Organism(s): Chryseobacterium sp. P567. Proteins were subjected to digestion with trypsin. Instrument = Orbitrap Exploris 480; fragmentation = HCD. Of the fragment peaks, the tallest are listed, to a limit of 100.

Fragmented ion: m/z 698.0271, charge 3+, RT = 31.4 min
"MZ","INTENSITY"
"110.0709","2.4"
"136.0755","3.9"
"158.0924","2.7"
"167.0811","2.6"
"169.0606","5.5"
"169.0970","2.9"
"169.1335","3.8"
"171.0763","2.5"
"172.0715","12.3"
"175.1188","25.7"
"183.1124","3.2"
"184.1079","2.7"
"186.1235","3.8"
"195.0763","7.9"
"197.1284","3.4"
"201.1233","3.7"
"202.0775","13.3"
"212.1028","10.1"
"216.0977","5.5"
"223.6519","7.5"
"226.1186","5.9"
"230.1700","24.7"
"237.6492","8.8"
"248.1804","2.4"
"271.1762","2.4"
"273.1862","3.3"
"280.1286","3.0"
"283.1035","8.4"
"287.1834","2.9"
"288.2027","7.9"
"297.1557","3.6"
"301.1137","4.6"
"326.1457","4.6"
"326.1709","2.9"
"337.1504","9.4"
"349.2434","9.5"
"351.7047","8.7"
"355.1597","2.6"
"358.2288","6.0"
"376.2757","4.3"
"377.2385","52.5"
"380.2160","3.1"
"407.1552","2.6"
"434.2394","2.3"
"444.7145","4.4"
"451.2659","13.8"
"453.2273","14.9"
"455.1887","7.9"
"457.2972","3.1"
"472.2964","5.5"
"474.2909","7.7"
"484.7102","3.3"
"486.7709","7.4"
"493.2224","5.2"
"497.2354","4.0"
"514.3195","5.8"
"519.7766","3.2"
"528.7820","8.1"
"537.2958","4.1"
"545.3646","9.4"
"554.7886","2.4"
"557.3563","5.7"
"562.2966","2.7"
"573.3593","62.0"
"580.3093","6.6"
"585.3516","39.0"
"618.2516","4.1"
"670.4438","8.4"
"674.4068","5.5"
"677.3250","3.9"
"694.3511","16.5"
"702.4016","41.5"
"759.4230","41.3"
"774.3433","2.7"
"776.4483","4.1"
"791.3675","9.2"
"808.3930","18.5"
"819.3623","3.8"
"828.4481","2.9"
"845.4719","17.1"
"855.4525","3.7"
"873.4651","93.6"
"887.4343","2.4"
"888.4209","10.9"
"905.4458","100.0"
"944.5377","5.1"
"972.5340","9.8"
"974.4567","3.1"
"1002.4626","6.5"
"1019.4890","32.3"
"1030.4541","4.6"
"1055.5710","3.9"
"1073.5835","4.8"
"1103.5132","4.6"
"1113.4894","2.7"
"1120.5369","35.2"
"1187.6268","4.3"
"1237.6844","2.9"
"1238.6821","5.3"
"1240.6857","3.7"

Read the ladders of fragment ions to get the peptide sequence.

The 3+ precursor at m/z 698.0271 corresponds to a neutral mass of 2091.059 Da.

y ions in order from the C-terminus, measured from water plus a proton (19.018):
y1 175.1188: +156.1010 = R
y2 288.2027: +113.0839 = L/I
y3 451.2659: +163.0632 = Y
y4 580.3093: +129.0434 = E
y5 694.3511: +114.0418 = N
y6 808.3930: +114.0419 = N
y7 905.4458: +97.0528 = P
y8 1019.4890: +114.0432 = N
y9 1120.5369: +101.0479 = T
End of the y ladder to MH+: 971.53 = a gap of unknown composition

The b ions, taken from the N-terminus, build up from a proton (1.007):
b1 377.2385: +376.2312 = F with the terminal +229.16
b2 474.2909: +97.0524 = P
b3 573.3593: +99.0684 = V
b4 702.4016: +129.0423 = E
b5 759.4230: +57.0214 = G
b6 873.4651: +114.0421 = N
b7 972.5340: +99.0689 = V
b8 1073.5835: +101.0495 = T
b9 1187.6268: +114.0433 = N

Match: [TMT6plex]-FPVEGNVTNPNNEYIR, calculated mass 2091.059 Da. Caveat: nothing in these steps tells L from I.

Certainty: firm
Identified fragments: y1 = 175.1188 | y2 = 288.2027 | y3 = 451.2659 | y4 = 580.3093 | y5 = 694.3511 | y6 = 808.3930 | y7 = 905.4458 | y7^2 = 453.2273 | y8 = 1019.4890 | y9 = 1120.5369 | b1 = 377.2385 | b2 = 474.2909 | b3 = 573.3593 | b4 = 702.4016 | b5 = 759.4230 | b6 = 873.4651 | b7 = 972.5340 | b8 = 1073.5835 | b9 = 1187.6268 | y1-NH3 = 158.0924 | y2-NH3 = 271.1762 | y3-NH3 = 434.2394 | y4-H2O = 562.2966 | y5-NH3 = 677.3250 | y6-NH3 = 791.3675 | y7-H2O = 887.4343 | y7-NH3 = 888.4209 | y7-NH3^2 = 444.7145 | y8-NH3 = 1002.4626 | y9-NH3 = 1103.5132 | b6-H2O = 855.4525 | b8-H2O = 1055.5710 | a1 = 349.2434 | a3 = 545.3646 | a4 = 674.4068 | a6 = 845.4719 | a7 = 944.5377 | int PV-CO = 169.1335 | int GN = 172.0715 | int VT-H2O = 183.1124 | int NP-CO = 184.1079 | int PV = 197.1284 | int VT = 201.1233 | int NP = 212.1028 | int TN = 216.0977 | int EGN-H2O = 283.1035 | int EGN = 301.1137 | int NPN = 326.1457 | int PVE = 326.1709 | int NEY = 407.1552 | int PNNE = 455.1887 | int PVEGN = 497.2354 | int PNNEY = 618.2516 | Y immonium = 136.0755 | tag ion = 230.1700